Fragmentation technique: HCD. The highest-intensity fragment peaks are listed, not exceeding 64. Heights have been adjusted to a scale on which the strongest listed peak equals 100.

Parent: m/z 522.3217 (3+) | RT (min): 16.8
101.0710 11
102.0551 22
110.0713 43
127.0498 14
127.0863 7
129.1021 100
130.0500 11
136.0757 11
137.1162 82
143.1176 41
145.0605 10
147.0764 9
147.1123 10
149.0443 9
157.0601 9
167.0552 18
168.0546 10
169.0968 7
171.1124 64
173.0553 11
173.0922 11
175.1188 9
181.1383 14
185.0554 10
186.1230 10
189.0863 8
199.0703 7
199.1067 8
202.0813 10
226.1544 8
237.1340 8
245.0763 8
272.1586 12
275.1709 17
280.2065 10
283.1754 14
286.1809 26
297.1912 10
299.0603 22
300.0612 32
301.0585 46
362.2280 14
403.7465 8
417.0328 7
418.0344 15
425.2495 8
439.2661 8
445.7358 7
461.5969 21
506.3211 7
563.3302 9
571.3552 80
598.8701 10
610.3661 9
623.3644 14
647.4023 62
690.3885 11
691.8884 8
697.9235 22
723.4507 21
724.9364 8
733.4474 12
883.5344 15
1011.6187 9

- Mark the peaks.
  y(1)-H2O	129.1021
a(2)	143.1176
y(1)	147.1123
b(2)	171.1124
b(3)	272.1586
y(3)	275.1709
PGK internal	283.1754
y(6)++	286.1809
PAK internal	297.1912
PAKGA internal	425.2495
y(11)++	506.3211
y(6)	571.3552
y(13)++	598.8701
y(14)++	647.4023
y(15)++	697.9235
y(16)-NH3++	724.9364
y(16)++	733.4474
y(10)	883.5344

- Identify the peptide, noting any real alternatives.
  1. VATPGKKGAAIPAKGAK | firm

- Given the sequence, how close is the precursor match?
  The error is -1.8 ppm relative to the theoretical m/z of 522.3226.

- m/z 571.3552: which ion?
  For m/z 571.3552, the assignment is y(6): the last 6 residues (PAKGAK), charge 1+.